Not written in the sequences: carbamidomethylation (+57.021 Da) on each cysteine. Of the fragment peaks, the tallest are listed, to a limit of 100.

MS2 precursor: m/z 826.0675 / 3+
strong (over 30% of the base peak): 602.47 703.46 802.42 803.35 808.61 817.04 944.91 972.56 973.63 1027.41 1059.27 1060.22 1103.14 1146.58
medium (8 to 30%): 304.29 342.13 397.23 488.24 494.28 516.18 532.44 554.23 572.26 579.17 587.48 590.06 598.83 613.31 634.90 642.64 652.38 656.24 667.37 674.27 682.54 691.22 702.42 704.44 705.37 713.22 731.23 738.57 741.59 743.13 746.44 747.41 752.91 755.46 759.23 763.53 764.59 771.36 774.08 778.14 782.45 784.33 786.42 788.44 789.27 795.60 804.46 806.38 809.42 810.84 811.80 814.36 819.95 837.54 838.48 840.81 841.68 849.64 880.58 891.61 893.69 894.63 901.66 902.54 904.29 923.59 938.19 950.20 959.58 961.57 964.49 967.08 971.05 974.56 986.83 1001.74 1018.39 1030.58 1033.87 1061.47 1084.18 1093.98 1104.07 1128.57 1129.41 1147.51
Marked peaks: 304.29 (y2), 572.26 (b6-H2O), 602.47 (y5), 691.22 (b7), 703.46 (y6), 704.44 (y6 isotope), 752.91 (b14^2+), 788.44 (b15^2+), 802.42 (y7), 803.35 (y7 isotope), 893.69 (y16^2+), 901.66 (y8), 902.54 (y8 isotope), 938.19 (b18^2+), 972.56 (y9), 1001.74 (y18^2+), 1059.27 (y19^2+)
Hits:
- GQSSN[Deamidated]DTFPTAM[Oxidation]HIAVVTAINER (probable, 90%)
- GQ[Deamidated]SSNDTFPTAM[Oxidation]HIAVVTAINER (outside chance, 5%)
Too few site-determining ions to place the modification firmly.
PTMs: deamidation on N5 and oxidation on M12
Molecular formula: C104H166N30O38S
Calculated monoisotopic mass: 2475.1700 Da
Mass error: +4.3 ppm
Bond coverage: 9 of 22
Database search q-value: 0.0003
From protein: Fumarate hydratase class II (fumC, U1FE75)
Protein positions: 139-161
Protein's organism: Cutibacterium granulosum
Stretches of unproven order: G1-S4, D6-T7, F8-I14, A19-N21, E22-R23

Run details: The sample was obtained from Cutibacterium granulosum DSM 20700. Proteolysis was carried out with trypsin. Instrument: Orbitrap Fusion Lumos; fragmentation: CID. Expect fragment mass errors of up to 0.5 m/z.